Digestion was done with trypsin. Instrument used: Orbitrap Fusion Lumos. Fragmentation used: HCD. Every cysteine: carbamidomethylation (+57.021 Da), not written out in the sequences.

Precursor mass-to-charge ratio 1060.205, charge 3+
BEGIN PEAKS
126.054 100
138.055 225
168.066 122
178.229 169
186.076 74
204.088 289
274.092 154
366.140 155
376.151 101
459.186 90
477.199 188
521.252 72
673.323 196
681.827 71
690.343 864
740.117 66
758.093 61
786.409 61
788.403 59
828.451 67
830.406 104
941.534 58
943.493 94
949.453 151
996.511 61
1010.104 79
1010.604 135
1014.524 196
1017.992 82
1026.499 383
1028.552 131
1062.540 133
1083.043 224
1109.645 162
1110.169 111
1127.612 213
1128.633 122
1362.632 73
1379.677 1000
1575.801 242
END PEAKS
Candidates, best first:
1) WTDTQVVLALPYDTPVPGYLNNTVNTMR [90%]
Mods: none
Calculated monoisotopic mass: 3177.5805 Da
Matched intensity: 64%
Bonds covered: 9 of 27
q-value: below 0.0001
Neutral mass: 3177.593 Da
Order not fixed by the main ion series: W1-V7, P11-T14, P15-V16, P17-Y19, N21-V24, N25-R28
Annotated peaks: y4+ 521.252, y8+ 949.453, y9+ 1062.540, y12+ 1379.677, y12++ 690.343, y14+ 1575.801, y14++ 788.403, y18++ 1026.499, y19++ 1083.043, b7+ 830.406, b8+ 943.493, b9+ 1014.524, b10+ 1127.612, y12-NH3++ 681.827, y18-NH3++ 1017.992, b9-H2O+ 996.511, internal PYD 376.151, internal PYDT 477.199, internal PYDTPV 673.323